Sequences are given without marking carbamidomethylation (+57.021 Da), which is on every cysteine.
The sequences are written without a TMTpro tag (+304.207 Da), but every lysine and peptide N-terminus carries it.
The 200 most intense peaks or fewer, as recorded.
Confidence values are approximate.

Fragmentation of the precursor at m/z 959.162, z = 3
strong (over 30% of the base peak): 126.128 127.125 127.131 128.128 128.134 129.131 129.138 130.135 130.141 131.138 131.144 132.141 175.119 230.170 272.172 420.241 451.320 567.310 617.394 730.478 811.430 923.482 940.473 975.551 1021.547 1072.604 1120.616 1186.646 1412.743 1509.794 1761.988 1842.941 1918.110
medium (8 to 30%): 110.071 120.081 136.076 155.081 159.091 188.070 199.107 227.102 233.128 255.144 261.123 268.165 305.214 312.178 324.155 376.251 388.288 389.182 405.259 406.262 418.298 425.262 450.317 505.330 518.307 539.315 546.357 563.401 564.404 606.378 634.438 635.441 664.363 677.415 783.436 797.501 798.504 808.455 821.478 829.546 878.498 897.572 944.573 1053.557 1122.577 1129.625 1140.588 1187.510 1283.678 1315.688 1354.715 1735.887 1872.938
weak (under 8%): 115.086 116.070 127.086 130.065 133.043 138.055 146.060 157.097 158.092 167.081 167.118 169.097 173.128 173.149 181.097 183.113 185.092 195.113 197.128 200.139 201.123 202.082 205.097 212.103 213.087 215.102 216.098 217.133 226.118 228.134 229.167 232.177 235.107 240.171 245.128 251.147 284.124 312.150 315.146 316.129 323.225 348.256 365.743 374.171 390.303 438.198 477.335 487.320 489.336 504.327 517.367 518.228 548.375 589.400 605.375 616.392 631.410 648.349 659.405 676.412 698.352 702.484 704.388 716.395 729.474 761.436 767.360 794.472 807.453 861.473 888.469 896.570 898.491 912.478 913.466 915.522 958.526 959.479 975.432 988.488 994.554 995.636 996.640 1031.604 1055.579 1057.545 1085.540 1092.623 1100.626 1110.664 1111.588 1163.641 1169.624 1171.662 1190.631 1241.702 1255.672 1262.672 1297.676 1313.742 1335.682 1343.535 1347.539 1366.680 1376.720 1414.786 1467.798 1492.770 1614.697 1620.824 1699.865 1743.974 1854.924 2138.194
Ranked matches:
1. DFPFELSPEPPEGGPPGPWILHR (prob. 99%)
Modifications: only the fixed ones
Elemental formula: C130[13C]7H196N30[15N]2O36
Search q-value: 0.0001
From protein: N-terminal kinase-like protein (Scyl1, Q9EQC5)
Protein positions: 11-33
Precursor neutral mass: 2874.464 Da
Order not fixed by the main ion series: P8-E9, P18-I20
Assigned peaks: 175.12 = y1; 312.18 = y2; 425.26 = y3; 821.48 = y6; 878.50 = y7; 975.55 = y8; 1072.60 = y9; 1129.63 = y10; 1186.65 = y11; 1315.69 = y12; 1412.74 = y13; 1509.79 = y14; 1735.89 = y16; 420.24 = b1; 567.31 = b2; 664.36 = b3; 811.43 = b4; 940.47 = b5; 1053.56 = b6; 1140.59 = b7; 1366.68 = b9; 158.09 = y1-NH3; 861.47 = y7-NH3; 1055.58 = y9-NH3; 1169.62 = y11-NH3; 1297.68 = y12-H2O; 1492.77 = y14-NH3; 1620.82 = y15-H2O; 1122.58 = b7-H2O; 539.32 = a2; 783.44 = a4; 912.48 = a5; 212.10 = int. GGP; 284.12 = int. PEG; 324.16 = int. PEP; 374.17 = int. PFE; 438.20 = int. PPEGG; 648.35 = int. PPGPWI; 110.07 = Imm-H; 120.08 = Imm-F; 159.09 = Imm-W; 305.21 = cleaved tag; 126.13 = reporter; 127.13 = reporter; 127.13 = reporter; 128.13 = reporter; 128.13 = reporter; 129.13 = reporter; 129.14 = reporter; 130.14 = reporter; 130.14 = reporter; 131.14 = reporter; 131.14 = reporter; 132.14 = reporter
Looks chimeric with: ALGALVDSCAPGLCPDWESWDPR [z=3] - 272.17 = y2; 489.34 = b2; 546.36 = b3; 617.39 = b4; 730.48 = b5; 829.55 = b6; 944.57 = b7; 975.43 = y7; 1031.60 = b8; 1187.51 = y9; 1262.67 = b10; 1347.54 = y10; 1614.70 = y13

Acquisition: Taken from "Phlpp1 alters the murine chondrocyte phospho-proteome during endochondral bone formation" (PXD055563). Organism(s): Mus musculus. Conditions of this sample: material: chondrocytes; extract: total protein (unenriched); fraction: 04. The peptides result from digestion with trypsin. Data were collected on Orbitrap Fusion Lumos.